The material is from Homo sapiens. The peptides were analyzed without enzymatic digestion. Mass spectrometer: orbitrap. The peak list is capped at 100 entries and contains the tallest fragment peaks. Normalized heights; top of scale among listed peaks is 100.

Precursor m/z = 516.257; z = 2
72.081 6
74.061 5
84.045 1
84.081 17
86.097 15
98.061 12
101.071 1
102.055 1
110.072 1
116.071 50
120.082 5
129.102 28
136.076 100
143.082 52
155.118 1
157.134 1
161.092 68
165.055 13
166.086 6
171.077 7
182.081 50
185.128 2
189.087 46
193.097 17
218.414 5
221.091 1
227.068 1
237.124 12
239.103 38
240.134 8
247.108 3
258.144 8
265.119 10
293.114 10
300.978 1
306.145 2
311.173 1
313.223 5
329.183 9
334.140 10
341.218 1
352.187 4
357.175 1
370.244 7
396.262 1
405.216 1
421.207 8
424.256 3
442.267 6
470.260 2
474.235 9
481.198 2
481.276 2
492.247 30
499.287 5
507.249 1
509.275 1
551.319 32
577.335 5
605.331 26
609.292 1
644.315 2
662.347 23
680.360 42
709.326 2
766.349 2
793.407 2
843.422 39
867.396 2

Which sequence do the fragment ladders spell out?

The precursor, m/z 516.257 with charge state 2+, has neutral mass 1030.499 Da.

Starting from water plus a proton (19.018), the y series reads from the C-terminus:
y1 182.081: +163.063 = Y
y2 239.103: +57.022 = G
y3 352.187: +113.084 = L/I
y5 551.319: +199.132 = a gap that fits A + K (order open)
y6 680.360: +129.041 = E
y7 843.422: +163.062 = Y
Interval from the last y ion to the full peptide (MH+): 188.08 = a gap that fits S + T (order open)

b fragments, read from the N-terminus, starting with one proton (1.007):
b2 189.087: +188.080 = a gap that fits G + M, or S + T (order open)
b4 481.198: +292.111 = a gap that fits E + Y (order open)
b5 609.292: +128.094 = K
b7 793.407: +184.115 = a gap that fits A + L/I (order open)
Whole peptide (MH+, less water) minus the last b ion: 220.09 = a gap that fits G + Y (order open)

Given the precursor mass, the b ion at 609.292 and the y ion at 352.187 break bonds that are 71.03 apart: A

That gives <gap 188.080>YEKALGY; these steps do not settle the rest. Read L as L or I.

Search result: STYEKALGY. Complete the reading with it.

188.080 = ST (calculated 188.080)
The whole peptide comes to 1030.497 Da, against 1030.499 measured.

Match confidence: almost certain
Fragment ions: 74.061 immonium T; 84.045 immonium E-H2O; 84.081 immonium K-NH3; 86.097 immonium L/I; 102.055 immonium E; 136.076 immonium Y; 157.134 int(AL-CO); 161.092 a2; 171.077 b2-H2O; 182.081 y1; 185.128 int(AL); 189.087 b2; 221.091 y2-H2O; 237.124 int(TY-CO); 239.103 y2; 240.134 int(EK-H2O); 247.108 int(TY-H2O); 258.144 int(EK); 265.119 int(TY); 293.114 int(YE); 311.173 int(EKA-H2O); 313.223 int(KAL); 329.183 int(EKA); 334.140 b3-H2O; 352.187 y3; 370.244 int(KALG); 405.216 y4-H2O; 421.207 int(YEK); 442.267 int(EKAL); 481.198 b4; 492.247 int(YEKA); 507.249 prec-H2O^2+; 551.319 y5; 609.292 b5; 662.347 y6-H2O; 680.360 y6; 793.407 b7; 843.422 y7